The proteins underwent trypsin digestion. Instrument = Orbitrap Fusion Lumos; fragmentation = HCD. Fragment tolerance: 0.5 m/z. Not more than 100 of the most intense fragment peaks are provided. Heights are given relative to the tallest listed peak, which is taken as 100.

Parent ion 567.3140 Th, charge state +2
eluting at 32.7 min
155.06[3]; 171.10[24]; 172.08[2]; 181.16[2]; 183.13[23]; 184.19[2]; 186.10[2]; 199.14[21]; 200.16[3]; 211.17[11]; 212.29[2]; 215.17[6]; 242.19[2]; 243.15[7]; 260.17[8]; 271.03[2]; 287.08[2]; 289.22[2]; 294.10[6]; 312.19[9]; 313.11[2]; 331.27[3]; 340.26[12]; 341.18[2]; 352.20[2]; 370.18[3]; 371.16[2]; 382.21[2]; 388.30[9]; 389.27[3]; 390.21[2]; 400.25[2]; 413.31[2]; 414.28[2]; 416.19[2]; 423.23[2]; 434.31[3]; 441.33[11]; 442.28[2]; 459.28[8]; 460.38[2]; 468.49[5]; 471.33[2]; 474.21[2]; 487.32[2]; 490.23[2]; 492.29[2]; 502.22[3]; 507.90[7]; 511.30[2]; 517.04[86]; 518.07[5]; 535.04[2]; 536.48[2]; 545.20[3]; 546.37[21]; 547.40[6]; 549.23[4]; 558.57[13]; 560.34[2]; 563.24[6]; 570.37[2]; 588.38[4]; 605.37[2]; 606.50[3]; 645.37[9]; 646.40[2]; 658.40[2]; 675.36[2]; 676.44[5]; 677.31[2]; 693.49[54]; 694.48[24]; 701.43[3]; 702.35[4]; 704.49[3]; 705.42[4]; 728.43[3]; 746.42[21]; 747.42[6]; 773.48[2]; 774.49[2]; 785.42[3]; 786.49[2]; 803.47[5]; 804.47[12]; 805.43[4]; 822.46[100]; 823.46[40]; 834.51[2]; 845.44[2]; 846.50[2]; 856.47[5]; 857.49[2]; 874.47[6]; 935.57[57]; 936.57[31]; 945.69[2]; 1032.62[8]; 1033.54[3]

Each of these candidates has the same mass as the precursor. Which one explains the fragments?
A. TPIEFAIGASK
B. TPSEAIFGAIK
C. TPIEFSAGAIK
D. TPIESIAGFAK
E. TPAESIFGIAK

C
Matched b and y ions: 11 for A, 12 for B, 19 for C, 10 for D and 10 for E.

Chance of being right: 99%
Assignments:
mz,ion
171.10,a2
199.14,b2
260.17,y2
312.19,b3
331.27,y3
388.30,y4
389.27,y4+i
413.31,a4
423.23,b4-18
441.33,b4
517.04,y10(2+)
546.37,y6
547.40,y6+i
558.57,p-18(2+)
560.34,a5
570.37,b5-18
588.38,b5
676.44,y7-17
677.31,y7-17+i
693.49,y7
694.48,y7+i
728.43,b7-18
746.42,b7
747.42,b7+i
785.42,b8-18
803.47,b8
804.47,y8-18
822.46,y8
823.46,y8+i
856.47,b9-18
857.49,b9-18+i
874.47,b9
935.57,y9
936.57,y9+i
1032.62,y10
1033.54,y10+i